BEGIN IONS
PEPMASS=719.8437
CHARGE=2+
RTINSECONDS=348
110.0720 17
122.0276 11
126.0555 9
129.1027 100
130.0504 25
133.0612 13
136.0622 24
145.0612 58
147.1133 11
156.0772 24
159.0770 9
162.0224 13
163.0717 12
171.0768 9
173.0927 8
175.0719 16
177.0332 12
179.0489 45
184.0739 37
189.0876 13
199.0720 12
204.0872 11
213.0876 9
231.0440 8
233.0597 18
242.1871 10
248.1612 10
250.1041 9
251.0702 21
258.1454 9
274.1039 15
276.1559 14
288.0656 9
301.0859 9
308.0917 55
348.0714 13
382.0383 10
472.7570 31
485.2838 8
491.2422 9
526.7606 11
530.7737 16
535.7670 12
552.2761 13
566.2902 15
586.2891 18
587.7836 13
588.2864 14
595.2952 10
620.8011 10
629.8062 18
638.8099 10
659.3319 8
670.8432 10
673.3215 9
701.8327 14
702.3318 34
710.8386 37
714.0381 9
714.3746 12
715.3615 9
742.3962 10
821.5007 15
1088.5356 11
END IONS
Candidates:
1) (+42.01)-ASRKEGTGSTATSSG - 0.90
Bonds covered: 4 of 14
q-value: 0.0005
Precursor neutral mass: 1437.673 Da
Peak assignments: y2-H2O 145.0612 | y2 163.0717 | a2 173.0927 | y3 250.1041 | b4 485.2838 | b11-H2O^2 535.7670 | b12-H2O^2 586.2891 | b12^2 595.2952 | b13-H2O^2 629.8062 | b13^2 638.8099 | b14-H2O^2 673.3215 | precursor-H2O^2 710.8386 | b11 1088.5356

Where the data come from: Species: Mus musculus. Peptidome map of seven metabolically active mouse tissues (liver, muscle, ileum, brain, pancreas, epididymal and subcutaneous fat) from four diabetes-research mouse groups: leptin receptor-deficient db/db versus db/+ on C57BL/KS, and C57BL/6J on low-fat versus high-fat diet, with 12 animals per group. The data were used to train a machine learning model that ranks candidate bioactive peptides, some of which were then tested for function. The sample: material: liver; strain: C57BL/KS; genotype: Lepr db/+; health: lean control; time: age 15 weeks. There was no protease digestion in this experiment. Spectra were acquired by HCD fragmentation.